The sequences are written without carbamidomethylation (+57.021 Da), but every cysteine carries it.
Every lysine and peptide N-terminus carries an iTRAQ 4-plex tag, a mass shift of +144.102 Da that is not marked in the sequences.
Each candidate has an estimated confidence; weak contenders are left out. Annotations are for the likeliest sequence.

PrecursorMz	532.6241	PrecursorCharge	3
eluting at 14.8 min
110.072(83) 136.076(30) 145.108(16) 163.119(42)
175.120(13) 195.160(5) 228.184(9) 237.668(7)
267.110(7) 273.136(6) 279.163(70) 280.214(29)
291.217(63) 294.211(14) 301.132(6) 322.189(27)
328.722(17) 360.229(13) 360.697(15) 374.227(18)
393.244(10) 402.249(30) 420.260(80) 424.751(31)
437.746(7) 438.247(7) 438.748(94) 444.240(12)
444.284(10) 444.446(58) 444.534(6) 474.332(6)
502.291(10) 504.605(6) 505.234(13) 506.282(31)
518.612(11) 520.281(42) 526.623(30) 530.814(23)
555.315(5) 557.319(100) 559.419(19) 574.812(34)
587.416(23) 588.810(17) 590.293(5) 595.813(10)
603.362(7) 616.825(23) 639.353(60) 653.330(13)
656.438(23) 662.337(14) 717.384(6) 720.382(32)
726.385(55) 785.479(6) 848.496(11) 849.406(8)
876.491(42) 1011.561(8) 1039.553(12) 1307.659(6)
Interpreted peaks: {"291.217": "y1", "420.260": "y2", "557.319": "y3", "279.163": "y3++", "720.382": "y4", "360.697": "y4++", "505.234": "y6++", "474.332": "b2", "237.668": "b2++", "587.416": "b3", "294.211": "b3++", "374.227": "b4++", "876.491": "b5", "438.748": "b5++", "1039.553": "b6", "520.281": "b6++", "588.810": "b7++", "653.330": "b8++", "402.249": "y2-H2O", "559.419": "a3", "848.496": "a5", "1011.561": "a6", "526.623": "parent-H2O+++", "267.110": "int(HE)", "273.136": "int(YH-CO)", "301.132": "int(YH)", "110.072": "H immonium", "136.076": "Y immonium", "145.108": "intact tag"}
Interpretation: KGICEYHEK
Est. probability: 0.99
PTMs: only the fixed ones
Chemical formula: C62[13C]9H114N17[15N]3O19S
Monoisotopic mass: 1594.8503 Da
Explained intensity: 59%
Bonds covered: 7 of 8
Protein: Protein SGT1 homolog (SUGT1, Q9Y2Z0)
Location: 85-93
Taxon: Homo sapiens
Order not fixed by the main ion series: K1-G2

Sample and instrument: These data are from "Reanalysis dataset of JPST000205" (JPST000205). The sample material stems from Homo sapiens. Conditions of this sample: strain: HCT116; material: cells; health: colorectal cancer; itraq mix: metastatic clone (116, 117) vs non-metastatic parent clone (114, 115). enzyme=trypsin. These spectra were measured on LTQ Orbitrap Velos.